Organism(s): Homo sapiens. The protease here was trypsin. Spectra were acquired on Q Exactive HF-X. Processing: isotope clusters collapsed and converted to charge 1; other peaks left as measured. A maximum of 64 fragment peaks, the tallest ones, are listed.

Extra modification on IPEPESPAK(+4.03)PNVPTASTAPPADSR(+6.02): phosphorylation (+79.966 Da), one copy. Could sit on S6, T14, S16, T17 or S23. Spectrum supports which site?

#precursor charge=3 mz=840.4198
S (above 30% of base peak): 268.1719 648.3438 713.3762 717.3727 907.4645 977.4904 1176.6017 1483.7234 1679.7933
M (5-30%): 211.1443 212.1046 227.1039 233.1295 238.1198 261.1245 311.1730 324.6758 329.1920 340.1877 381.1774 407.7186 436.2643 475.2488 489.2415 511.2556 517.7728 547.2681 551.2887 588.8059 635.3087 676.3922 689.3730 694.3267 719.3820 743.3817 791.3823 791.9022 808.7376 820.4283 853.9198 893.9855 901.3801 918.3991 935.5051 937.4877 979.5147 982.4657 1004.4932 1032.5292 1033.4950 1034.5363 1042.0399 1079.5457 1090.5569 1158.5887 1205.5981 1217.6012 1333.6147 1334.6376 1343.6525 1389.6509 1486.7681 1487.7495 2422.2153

Site = S6; peptide = IPEPES(+79.97)PAK(+4.03)PNVPTASTAPPADSR(+6.02). The ions y11 at 1079.5457, y12 at 1176.6017 and b12 at 1343.6525 fit S6 and not T14. Judged by y9 at 907.4645, y11 at 1079.5457 and y12 at 1176.6017, the fit is to S6 and not to S16. Ion evidence (y8 at 820.4283, y9 at 907.4645 and y12 at 1176.6017) fits S6, not T17.

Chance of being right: 99%
Peak assignments:
y12 1176.6017
y6 648.3438
y19^2+ 977.4904
y2 268.1719
y9 907.4645
y8 820.4283
y7 719.3820
b6-H3PO4 635.3087
internal PE 227.1039
internal PNV 311.1730
y11 1079.5457
y5 551.2887
b12 1343.6525
internal PN 212.1046
b9 1033.4950
b3 340.1877
y6^2+ 324.6758
y15 1486.7681
b8 901.3801
y12^2+ 588.8059
internal PPAD 381.1774
y12-H2O 1158.5887
y18^2+ 893.9855
b2 211.1443